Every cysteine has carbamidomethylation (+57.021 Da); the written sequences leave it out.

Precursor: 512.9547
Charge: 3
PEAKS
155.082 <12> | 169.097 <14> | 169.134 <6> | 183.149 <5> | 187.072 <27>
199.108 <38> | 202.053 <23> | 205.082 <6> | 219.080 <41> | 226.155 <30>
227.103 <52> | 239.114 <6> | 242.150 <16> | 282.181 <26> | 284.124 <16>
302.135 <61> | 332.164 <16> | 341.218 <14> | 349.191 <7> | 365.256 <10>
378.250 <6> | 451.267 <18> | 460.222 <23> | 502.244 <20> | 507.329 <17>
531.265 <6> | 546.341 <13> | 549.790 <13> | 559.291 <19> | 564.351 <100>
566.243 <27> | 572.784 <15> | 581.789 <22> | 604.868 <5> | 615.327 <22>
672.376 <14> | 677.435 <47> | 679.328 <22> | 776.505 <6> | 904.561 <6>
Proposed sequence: AM[Oxidation]LQVLGPKPALPEG
Estimated confidence: very strong, 99%
Modified residues: oxidation on M2
Calculated monoisotopic mass: 1535.8382 Da
Error: +2.7 ppm
Explained intensity: 34%
Backbone bonds with an ion: 7 of 14
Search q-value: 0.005
Protein: Gelsolin (Gsn, P13020)
Species: Mus musculus
Measured neutral mass: 1535.842 Da
Order not fixed by the main ion series: A1-M2, G7-L12, E14-G15
Peak annotations: 155.082: b2-CH4SO, 187.072: y2-H2O, 205.082: y2, 219.080: b2, 282.181: int PAL, 284.124: y3-H2O, 302.135: y3, 332.164: b3, 341.218: int LQV, 460.222: b4, 507.329: int PKPAL, 559.291: b5, 672.376: b6

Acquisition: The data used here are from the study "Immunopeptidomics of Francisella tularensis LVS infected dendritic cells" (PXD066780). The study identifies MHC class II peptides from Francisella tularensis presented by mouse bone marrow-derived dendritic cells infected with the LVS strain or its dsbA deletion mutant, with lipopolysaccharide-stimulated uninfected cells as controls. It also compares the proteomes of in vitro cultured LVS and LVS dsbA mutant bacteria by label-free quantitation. The peptides under study were measured in the absence of a protease digestion step. Instrument used: Q Exactive.